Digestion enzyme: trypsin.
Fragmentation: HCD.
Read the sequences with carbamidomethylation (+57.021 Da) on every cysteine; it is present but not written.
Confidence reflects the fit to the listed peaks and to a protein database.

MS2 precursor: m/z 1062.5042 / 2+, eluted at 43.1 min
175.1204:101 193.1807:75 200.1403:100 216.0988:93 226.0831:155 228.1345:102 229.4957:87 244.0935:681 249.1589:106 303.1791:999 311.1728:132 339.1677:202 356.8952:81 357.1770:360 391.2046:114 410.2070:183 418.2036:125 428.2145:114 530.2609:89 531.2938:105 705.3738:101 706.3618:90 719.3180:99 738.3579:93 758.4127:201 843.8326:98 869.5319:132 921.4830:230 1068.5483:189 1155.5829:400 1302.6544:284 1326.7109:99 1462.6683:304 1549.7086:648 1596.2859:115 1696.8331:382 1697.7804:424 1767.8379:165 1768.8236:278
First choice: ENIAFSCFSFYNIIDQR
Probability correct: 0.99
Lower-ranked matches: none
Theoretical neutral mass: 2122.9782 Da
Error: +7.4 ppm
Matched intensity: 69%
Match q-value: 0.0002
What each peak is: y1 175.1204 | y2 303.1791 | y3 418.2036 | y4 531.2938 | y6 758.4127 | y7 921.4830 | y8 1068.5483 | y9 1155.5829 | y10 1302.6544 | y11 1462.6683 | y12 1549.7086 | y14 1767.8379 | b2 244.0935 | b3 357.1770 | b4 428.2145 | b2-H2O 226.0831 | b3-H2O 339.1677 | b4-H2O 410.2070 | a2 216.0988 | int(NI-CO) 200.1403 | int(NI) 228.1345